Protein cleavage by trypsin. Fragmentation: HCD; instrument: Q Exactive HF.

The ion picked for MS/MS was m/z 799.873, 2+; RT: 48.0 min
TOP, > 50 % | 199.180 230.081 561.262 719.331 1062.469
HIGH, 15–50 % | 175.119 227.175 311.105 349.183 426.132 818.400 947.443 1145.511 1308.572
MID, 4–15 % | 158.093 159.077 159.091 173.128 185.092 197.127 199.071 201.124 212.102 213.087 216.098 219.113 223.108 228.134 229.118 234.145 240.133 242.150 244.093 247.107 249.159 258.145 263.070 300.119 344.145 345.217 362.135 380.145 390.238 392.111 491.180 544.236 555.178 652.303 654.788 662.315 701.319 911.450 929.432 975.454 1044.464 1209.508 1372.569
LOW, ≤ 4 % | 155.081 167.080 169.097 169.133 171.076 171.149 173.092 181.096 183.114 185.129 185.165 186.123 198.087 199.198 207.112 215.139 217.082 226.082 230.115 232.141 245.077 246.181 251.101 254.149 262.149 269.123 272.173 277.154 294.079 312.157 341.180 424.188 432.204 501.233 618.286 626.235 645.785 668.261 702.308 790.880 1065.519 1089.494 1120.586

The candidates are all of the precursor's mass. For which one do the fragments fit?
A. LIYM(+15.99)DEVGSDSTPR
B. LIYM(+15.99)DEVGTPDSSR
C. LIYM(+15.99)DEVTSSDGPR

Choice B, LIYM(+15.99)DEVGTPDSSR. Matched b and y ions per candidate: 12 for A, 14 for B and 12 for C.

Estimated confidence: confident, 99%
Peak assignments: y(7) = 719.33 | y(5) = 561.26 | y(10) = 1062.47 | a(2) = 199.18 | y(8) = 818.40 | y(3) = 349.18 | b(2) = 227.18 | y(12)-CH4SO = 1308.57 | y(1) = 175.12 | y(9) = 947.44 | y(11)-CH4SO = 1145.51 | int YM(+15.99)D = 426.13 | int YM(+15.99) = 311.11 | int M(+15.99)D = 263.07 | y(6) = 662.32 | y(11) = 1209.51 | int YM(+15.99)DE = 555.18 | int EV-CO = 201.12 | y(9)-H2O = 929.43 | y(5)-NH3 = 544.24 | int M(+15.99)DE = 392.11 | y(7)-H2O = 701.32 | b(3) = 390.24 | int M(+15.99)DEV = 491.18 | y(12) = 1372.57 | int PD-CO = 185.09 | y(10)-H2O = 1044.46 | int EV = 229.12 | int IY-CO = 249.16 | b(5) = 652.30 | int VGT = 258.15 | y(1)-NH3 = 158.09 | int PD = 213.09 | int DEV = 344.15 | int PDS = 300.12 | int VGT-H2O = 240.13 | int GT = 159.08 | int DE-CO = 217.08 | y(2) = 262.15 | int IYM(+15.99) = 424.19 | int DE = 245.08 | int IY = 277.15 | y(7)-NH3 = 702.31